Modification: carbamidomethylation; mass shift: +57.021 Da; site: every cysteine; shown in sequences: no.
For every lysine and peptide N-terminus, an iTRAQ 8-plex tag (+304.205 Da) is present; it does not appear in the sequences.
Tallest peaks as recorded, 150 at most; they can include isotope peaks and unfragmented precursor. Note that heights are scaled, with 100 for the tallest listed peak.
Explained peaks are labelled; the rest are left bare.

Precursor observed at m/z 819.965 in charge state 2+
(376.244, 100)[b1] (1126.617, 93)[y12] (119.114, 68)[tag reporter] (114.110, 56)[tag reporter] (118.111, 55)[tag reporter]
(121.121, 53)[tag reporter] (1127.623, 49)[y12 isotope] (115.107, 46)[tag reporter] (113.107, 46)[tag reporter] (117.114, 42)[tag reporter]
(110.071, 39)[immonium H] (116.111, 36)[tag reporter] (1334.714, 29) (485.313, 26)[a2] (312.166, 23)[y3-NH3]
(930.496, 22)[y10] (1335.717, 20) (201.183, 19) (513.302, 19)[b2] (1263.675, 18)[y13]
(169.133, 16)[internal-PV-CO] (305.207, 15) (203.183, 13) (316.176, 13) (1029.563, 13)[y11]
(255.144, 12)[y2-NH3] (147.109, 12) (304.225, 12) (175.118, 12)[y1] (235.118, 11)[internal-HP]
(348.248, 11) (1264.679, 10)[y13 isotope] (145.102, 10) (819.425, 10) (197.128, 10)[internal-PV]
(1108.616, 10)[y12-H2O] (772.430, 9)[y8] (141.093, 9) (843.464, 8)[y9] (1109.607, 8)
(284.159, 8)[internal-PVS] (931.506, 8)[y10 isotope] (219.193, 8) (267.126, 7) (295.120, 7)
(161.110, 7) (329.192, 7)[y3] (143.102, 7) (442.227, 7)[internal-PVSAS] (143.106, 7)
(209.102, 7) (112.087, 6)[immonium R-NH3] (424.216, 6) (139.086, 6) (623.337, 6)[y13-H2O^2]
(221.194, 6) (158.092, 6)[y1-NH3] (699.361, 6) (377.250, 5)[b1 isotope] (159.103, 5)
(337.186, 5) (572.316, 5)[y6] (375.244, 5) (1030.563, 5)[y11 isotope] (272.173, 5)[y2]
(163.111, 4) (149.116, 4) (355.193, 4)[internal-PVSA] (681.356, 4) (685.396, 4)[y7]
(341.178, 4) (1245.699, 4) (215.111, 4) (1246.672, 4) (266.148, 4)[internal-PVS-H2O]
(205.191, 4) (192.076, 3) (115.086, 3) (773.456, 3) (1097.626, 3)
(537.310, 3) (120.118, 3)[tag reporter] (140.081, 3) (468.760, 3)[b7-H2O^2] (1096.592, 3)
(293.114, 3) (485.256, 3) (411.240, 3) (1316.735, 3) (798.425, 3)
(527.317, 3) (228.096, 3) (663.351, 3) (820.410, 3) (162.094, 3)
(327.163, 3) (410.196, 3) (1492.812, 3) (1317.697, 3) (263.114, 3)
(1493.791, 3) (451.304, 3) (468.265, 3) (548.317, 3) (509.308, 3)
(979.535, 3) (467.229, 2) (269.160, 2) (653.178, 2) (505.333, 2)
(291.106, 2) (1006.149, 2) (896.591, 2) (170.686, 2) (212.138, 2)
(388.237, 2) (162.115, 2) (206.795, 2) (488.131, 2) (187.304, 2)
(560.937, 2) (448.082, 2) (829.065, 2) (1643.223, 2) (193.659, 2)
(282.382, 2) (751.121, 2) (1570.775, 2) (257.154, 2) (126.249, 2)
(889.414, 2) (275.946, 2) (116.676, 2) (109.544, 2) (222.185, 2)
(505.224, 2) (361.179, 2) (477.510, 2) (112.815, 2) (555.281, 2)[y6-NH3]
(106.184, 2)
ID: AHPVSASLSGVGPR
P(correct): 99%
Also possible: none close
Modified residues: only the fixed ones
Calculated mass: 1637.9156 Da
Intensity explained: 69%
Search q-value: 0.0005
Protein: Mitochondrial carrier (PTTT1_LOCUS53234, A0A8J9X8P5)
Position in protein: 82-95
Taxon: Phaeodactylum tricornutum
Precursor neutral mass: 1637.915 Da
Residues the ladder does not order: S9-V11

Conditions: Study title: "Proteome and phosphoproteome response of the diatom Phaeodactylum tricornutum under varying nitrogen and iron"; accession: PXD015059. Species of origin: Phaeodactylum tricornutum. Recorded for this sample: material: cells. Digestion enzyme: trypsin. The instrument in this experiment was LTQ Orbitrap Velos.